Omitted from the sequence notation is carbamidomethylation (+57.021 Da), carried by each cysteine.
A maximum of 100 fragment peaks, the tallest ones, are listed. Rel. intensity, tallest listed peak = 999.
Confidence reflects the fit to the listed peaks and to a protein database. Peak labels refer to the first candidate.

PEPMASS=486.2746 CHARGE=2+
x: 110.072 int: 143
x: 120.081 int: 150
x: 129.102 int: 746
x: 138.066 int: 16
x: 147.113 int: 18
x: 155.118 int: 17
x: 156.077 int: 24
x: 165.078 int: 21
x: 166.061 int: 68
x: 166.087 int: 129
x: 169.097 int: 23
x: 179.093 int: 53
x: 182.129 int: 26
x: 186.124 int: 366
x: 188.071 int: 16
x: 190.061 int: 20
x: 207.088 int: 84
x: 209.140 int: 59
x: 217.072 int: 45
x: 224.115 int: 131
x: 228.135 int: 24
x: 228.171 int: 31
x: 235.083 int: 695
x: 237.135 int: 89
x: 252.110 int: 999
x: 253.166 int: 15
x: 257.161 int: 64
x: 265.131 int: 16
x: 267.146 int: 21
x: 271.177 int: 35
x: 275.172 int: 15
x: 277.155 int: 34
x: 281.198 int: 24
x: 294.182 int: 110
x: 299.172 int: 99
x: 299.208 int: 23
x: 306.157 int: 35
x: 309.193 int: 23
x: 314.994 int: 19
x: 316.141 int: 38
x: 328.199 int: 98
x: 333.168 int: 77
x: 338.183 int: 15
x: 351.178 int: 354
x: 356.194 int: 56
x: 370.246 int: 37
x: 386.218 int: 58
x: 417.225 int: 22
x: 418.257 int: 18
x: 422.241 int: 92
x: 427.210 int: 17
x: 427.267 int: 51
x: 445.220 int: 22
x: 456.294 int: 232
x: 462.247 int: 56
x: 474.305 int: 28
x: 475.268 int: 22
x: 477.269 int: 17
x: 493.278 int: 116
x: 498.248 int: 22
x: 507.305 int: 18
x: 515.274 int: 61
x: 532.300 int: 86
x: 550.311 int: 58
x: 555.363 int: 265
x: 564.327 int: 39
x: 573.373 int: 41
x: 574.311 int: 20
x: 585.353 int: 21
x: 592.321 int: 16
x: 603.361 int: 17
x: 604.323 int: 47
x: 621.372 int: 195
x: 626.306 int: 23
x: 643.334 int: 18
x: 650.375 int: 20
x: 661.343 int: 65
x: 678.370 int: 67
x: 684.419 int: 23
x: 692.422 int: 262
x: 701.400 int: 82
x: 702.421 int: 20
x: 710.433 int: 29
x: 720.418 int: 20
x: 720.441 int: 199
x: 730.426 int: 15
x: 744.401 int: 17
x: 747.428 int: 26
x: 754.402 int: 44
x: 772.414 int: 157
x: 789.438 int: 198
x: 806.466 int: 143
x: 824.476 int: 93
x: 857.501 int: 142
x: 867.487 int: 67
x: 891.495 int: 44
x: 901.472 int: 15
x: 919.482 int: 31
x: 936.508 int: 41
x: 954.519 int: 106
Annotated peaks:
- y1 +F, 166.087
- y2 +K, 294.182
- y4 +AG, 422.241
- y5 +A, 493.278
- y6 +K, 621.372
- y7 +V, 720.441
- y8 +H, 857.501
- b2 +NH, 252.110
- b3 +V, 351.178
- b5 +KA, 550.311
- b7 +AG, 678.370
- b8 +K, 806.466
- y2-NH3, 277.155
- b2-NH3, 235.083
- b3-H2O, 333.168
- b4-NH3, 462.247
- b5-H2O, 532.300
- b5-NH3 2+, 267.146
- b6-NH3, 604.323
- b7-NH3, 661.343
- b8-NH3, 789.438
- a2, 224.115
- a7, 650.375
- precursor-H2O 2+, 477.269
- int GK, 186.124
- int HV-CO, 209.140
- int VK, 228.171
- int HV, 237.135
- int AGK, 257.161
- int KAA, 271.177
- int VKA, 299.208
- int KAAG, 328.199
- int VKAA, 370.246
- imm. H, 110.072
- imm. F, 120.081
Proposed peptide: NHVKAAGKF
Match confidence: high
Other contenders: -
Modified residues: none | Error: -0.2 ppm | Bond coverage: 7 of 8 | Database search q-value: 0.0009 | Taxon: Caenorhabditis elegans | Order not fixed by the main ion series: A6-G7

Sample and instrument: The sample is from Caenorhabditis elegans. The sample: strain: syp-4::ha(ie29); gfp::cosa-1(meIs8); genotype: HA-tagged SYP-4, GFP-tagged COSA-1; material: meiotic nuclei from germline; time: young adult (48 hours after L1); medium: peptone-enriched nematode growth medium with E. coli OP50; treatment: bait: anti-HA antibody (SYP-4::HA); extract: anti-HA immunoprecipitation, in-gel digestion. The digestion used chymotrypsin.